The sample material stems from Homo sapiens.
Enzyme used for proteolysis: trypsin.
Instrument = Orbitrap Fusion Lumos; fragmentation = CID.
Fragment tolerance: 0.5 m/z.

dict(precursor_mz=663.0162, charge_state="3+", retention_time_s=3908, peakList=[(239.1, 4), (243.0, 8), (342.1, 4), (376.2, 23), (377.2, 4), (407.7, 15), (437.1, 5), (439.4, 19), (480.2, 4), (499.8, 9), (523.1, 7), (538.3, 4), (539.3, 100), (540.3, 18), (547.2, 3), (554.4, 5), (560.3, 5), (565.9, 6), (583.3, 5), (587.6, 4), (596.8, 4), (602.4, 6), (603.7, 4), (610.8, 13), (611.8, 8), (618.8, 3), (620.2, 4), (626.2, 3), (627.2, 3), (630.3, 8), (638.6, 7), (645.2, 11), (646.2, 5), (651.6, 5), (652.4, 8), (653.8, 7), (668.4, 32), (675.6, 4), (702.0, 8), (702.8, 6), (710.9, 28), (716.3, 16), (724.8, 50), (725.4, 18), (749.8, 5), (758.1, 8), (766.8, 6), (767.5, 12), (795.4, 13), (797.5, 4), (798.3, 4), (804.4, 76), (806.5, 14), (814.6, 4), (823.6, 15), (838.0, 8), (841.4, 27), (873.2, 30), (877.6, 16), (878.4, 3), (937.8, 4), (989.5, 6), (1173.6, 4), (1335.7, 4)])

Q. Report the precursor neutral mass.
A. 1986.027 Da = 3 × (m/z − 1.00728).

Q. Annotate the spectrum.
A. b2 (243.0); b3 (342.1); y1 (376.2); y1 iso1 (377.2); b8-H2O²⁺ (480.2); y2 (539.3); y2 iso1 (540.3); b5 (583.3); b10²⁺ (610.8); y3 (652.4); b11²⁺ (668.4); y9²⁺ (702.8); b12-NH3²⁺ or b12-H2O²⁺ (716.3); b12²⁺ (724.8); y10²⁺ (766.8); y4 (767.5); b13²⁺ (806.5); y11²⁺ (823.6); y12²⁺ (873.2); b11 (1335.7)

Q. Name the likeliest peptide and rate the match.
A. {"IEVLQQHENEDIYK(+229.16)": "high"}